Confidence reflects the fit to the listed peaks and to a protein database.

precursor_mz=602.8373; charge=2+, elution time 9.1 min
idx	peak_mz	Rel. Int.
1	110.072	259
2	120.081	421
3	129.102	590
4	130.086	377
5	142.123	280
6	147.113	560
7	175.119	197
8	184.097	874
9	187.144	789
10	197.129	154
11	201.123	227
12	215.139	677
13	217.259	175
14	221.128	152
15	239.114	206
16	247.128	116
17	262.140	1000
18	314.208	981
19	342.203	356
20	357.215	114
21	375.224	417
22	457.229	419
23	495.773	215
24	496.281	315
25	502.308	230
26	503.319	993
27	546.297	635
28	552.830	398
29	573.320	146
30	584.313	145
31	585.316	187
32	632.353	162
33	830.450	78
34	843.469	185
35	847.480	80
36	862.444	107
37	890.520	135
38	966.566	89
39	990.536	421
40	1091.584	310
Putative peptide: ITFNRPTK(+100.02)K
Assignment confidence: 99%
Backbone bonds with an ion: 6 of 8
Neutral mass: 1203.660 Da
Ions assigned: y1 = 147.11, y2 = 375.22, y4 = 573.32, y6 = 843.47, y7 = 990.54, y7++ = 495.77, y8 = 1091.58, y8++ = 546.30, b2 = 215.14, b5 = 632.35, b7 = 830.45, y1-H2O = 129.10, y1-NH3 = 130.09, y2-H2O = 357.22, b2-H2O = 197.13, a2 = 187.14, Imm-F = 120.08

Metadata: Biological source: Mus musculus. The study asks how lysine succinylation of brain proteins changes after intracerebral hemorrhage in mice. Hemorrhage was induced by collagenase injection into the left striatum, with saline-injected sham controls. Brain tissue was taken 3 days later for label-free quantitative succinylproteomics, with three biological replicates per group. Sample conditions: strain: C57BL/6; material: brain tissue; treatment: sham (saline injection); time: 3 days after surgery; extract: succinyllysine-enriched peptides. The protease used was trypsin. The spectra come from Q Exactive HF, and fragmentation was by HCD.